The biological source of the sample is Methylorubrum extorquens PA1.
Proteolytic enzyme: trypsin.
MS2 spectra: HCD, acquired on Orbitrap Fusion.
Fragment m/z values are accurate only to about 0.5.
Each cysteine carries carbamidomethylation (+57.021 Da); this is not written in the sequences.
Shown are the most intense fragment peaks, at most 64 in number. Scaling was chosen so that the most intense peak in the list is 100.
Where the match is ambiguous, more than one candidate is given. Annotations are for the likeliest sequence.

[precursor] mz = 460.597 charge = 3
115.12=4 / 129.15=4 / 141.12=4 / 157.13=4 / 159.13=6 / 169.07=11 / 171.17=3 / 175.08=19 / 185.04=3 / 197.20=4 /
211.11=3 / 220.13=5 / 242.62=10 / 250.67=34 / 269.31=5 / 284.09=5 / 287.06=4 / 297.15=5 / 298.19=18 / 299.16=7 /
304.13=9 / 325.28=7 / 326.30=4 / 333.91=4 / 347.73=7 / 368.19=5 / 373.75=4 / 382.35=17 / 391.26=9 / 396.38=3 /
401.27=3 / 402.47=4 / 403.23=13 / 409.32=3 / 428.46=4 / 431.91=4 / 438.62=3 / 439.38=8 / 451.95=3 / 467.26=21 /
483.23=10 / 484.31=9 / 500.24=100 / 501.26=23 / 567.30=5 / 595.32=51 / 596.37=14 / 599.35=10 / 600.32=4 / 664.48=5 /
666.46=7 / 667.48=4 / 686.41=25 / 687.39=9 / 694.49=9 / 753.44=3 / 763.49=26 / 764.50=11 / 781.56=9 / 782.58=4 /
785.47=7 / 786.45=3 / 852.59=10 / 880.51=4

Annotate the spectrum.
  175.08 y1
  304.13 y2
  403.23 y3
  500.24 y4
  250.67 y4^2
  599.35 y5
  686.41 y6
  785.47 y7
  467.26 b5
  595.32 b6
  298.19 b6^2
  694.49 b7
  347.73 b7^2
  781.56 b8
  391.26 b8^2
  880.51 b9
  157.13 y1-H2O
  483.23 y4-NH3
  382.35 b8-H2O^2
  115.12 a2
  501.26 y4 isotope
  596.37 b6 isotope
  600.32 y5 isotope
  687.39 y6 isotope
  782.58 b8 isotope
  786.45 y7 isotope

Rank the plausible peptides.
1. AARPAQVSVPVER, very strong, 99%

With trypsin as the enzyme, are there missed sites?
None were missed.

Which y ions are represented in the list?
y1, y2, y3, y4, y5, y6 and y7.

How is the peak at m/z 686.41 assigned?
You are looking at y6 at m/z 686.41, which corresponds to the last 6 residues (SVPVER), charge 1+.